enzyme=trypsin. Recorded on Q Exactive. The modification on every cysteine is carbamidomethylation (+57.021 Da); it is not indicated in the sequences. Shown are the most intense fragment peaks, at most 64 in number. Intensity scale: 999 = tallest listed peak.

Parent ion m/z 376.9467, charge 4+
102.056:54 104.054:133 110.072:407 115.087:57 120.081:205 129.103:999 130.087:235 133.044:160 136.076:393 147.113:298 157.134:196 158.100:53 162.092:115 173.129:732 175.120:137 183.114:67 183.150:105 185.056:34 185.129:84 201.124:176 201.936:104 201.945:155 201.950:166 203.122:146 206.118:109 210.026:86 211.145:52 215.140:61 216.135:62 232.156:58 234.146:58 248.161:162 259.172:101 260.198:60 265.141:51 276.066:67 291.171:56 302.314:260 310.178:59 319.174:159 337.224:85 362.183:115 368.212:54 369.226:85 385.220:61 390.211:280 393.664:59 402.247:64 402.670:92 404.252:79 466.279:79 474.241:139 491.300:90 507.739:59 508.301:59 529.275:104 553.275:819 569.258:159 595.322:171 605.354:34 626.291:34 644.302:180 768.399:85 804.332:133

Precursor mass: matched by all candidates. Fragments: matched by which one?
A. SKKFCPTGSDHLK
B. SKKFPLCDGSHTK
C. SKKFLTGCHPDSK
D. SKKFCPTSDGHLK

B, namely SKKFPLCDGSHTK. Tally of matched b and y ions: 5 for A, 11 for B, 5 for C and 5 for D.

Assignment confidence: very strong, 99%
Marked peaks: {"immonium H": 110.072, "immonium F": 120.081, "y1-H2O": 129.103, "y1-NH3": 130.087, "immonium C(cam)": 133.044, "y1": 147.113, "b2": 216.135, "y2": 248.161, "y5 2+": 265.141, "y3": 385.220, "y7-H2O 2+": 393.664, "y7 2+": 402.670, "b4": 491.300, "y9 2+": 507.739, "y5": 529.275, "y6-H2O": 626.291, "y6": 644.302, "y7": 804.332}